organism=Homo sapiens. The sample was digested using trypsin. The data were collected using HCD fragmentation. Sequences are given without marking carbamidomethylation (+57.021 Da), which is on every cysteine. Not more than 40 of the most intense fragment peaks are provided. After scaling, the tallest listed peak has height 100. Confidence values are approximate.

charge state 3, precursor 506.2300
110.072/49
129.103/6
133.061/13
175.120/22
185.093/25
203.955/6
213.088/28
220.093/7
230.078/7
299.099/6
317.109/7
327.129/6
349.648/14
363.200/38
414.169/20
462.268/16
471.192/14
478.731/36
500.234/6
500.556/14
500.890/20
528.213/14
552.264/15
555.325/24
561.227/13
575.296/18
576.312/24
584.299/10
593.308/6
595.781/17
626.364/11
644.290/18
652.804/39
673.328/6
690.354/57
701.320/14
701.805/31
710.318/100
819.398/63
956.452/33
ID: PDNSFHENNVSTR, probability 0.99
Modified residues: none
Formula: C62H93N21O24
Theoretical neutral mass: 1515.6702 Da
Precursor mass error: -1.4 ppm
Intensity explained: 84%
Source protein: Cyclin-dependent kinase-like 5 (CDKL5, O76039)
Neutral mass: 1515.668 Da
Order taken from the database: S11-T12
Annotated peaks:
110.072/49 "imm(H)"
129.103/6 "?"
133.061/13 "?"
175.120/22 "y1"
185.093/25 "a2"
203.955/6 "?"
213.088/28 "b2"
220.093/7 "?"
230.078/7 "int DN"
299.099/6 "int DNS-H2O"
317.109/7 "int DNS"
327.129/6 "b3"
349.648/14 "b6^2"
363.200/38 "y3"
414.169/20 "?"
462.268/16 "y4"
471.192/14 "b8^2"
478.731/36 "y8^2"
500.234/6 "?"
500.556/14 "precursor-NH3^3"
500.890/20 "precursor-NH3^3 13C"
528.213/14 "b9^2"
552.264/15 "y9^2"
555.325/24 "?"
561.227/13 "b5"
575.296/18 "?"
576.312/24 "y5"
584.299/10 "?"
593.308/6 "?"
595.781/17 "y10^2"
626.364/11 "?"
644.290/18 "y11-NH3^2"
652.804/39 "y11^2"
673.328/6 "y6-NH3"
690.354/57 "y6"
701.320/14 "?"
701.805/31 "y12-NH3^2"
710.318/100 "y12^2"
819.398/63 "y7"
956.452/33 "y8"